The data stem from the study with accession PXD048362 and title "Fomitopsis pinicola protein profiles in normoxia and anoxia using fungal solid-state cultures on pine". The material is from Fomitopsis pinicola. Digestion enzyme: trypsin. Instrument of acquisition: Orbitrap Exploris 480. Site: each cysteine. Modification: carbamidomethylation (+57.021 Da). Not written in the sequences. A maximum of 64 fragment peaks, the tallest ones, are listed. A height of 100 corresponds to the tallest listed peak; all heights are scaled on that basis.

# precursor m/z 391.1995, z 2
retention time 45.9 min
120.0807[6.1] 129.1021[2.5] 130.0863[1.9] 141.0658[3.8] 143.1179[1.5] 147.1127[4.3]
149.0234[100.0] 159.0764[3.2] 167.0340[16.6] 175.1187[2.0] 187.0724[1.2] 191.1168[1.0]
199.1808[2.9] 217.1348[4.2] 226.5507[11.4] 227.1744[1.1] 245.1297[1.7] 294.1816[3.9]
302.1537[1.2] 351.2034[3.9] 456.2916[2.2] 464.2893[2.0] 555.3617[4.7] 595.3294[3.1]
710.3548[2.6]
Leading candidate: ADMLGFK
Conf.: 0.99
Modified residues: none
Chemical formula: C35H56N8O10S
Precursor error: +0.6 ppm
Matched intensity: 18%
Cleavages seen: 6 of 6
Measured neutral mass: 780.384 Da
Ion assignments: 120.08 is imm(F); 129.10 is y1-H2O; 130.09 is y1-NH3; 147.11 is y1; 159.08 is a2; 187.07 is b2; 294.18 is y2; 351.20 is y3; 464.29 is y4; 595.33 is y5; 710.35 is y6